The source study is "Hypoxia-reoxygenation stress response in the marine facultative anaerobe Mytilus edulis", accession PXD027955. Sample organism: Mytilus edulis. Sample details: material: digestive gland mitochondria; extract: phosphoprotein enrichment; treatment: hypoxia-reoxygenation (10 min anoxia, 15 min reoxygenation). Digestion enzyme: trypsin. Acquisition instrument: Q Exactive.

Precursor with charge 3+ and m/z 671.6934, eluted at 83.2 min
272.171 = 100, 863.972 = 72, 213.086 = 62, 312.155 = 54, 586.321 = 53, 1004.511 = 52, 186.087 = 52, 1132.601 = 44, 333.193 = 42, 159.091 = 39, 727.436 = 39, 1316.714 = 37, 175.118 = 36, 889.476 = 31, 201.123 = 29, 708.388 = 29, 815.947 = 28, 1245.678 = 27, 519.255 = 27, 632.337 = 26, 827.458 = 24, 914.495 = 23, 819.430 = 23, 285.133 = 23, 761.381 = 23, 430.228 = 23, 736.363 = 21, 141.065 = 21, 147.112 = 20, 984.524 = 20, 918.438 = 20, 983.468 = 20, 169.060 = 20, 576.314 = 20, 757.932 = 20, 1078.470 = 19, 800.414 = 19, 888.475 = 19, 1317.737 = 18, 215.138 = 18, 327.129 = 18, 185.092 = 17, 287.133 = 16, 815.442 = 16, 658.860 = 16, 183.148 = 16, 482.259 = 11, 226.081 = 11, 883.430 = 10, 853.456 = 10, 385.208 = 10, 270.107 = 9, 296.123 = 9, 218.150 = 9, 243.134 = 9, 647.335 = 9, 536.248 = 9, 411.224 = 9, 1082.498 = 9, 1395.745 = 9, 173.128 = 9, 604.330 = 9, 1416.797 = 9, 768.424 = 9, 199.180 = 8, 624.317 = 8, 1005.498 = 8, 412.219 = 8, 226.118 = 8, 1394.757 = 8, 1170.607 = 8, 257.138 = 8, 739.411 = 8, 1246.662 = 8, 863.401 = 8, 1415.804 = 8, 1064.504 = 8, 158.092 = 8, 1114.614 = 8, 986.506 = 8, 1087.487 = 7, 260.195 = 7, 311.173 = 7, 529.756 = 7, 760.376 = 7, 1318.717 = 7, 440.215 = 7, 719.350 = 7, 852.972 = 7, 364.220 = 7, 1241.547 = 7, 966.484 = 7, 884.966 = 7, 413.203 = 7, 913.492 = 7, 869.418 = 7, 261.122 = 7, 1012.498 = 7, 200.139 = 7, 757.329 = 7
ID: ANTPDVVALKDKELGEWK
Estimated confidence: confident
Modified residues: none
Monoisotopic mass: 2012.0579 Da
Precursor mass error: +0.3 ppm
Intensity explained: 44%
Bonds covered: 15 of 17
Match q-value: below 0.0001
Precursor neutral mass: 2012.058 Da
Stretches of unproven order: A1-N2, G15-E16
Marked peaks: 147.11 is y1 | 333.19 is y2 | 519.26 is y4 | 632.34 is y5 | 761.38 is y6 | 889.48 is y7 | 1004.51 is y8 | 1132.60 is y9 | 1245.68 is y10 | 1316.71 is y11 | 658.86 is y11(2+) | 1415.80 is y12 | 708.39 is y12(2+) | 757.93 is y13(2+) | 815.44 is y14(2+) | 863.97 is y15(2+) | 576.31 is y15(3+) | 914.50 is y16(2+) | 186.09 is b2 | 287.13 is b3 | 986.51 is y8-H2O | 169.06 is b2-NH3 | 270.11 is b3-NH3 | 158.09 is a2 | 312.16 is int PDV | 385.21 is int DVVA | 411.22 is int PDVV | 413.20 is int TPDV | 482.26 is int PDVVA | 159.09 is imm. W | 815.95 is y14(2+) iso1 | 1416.80 is y12 iso1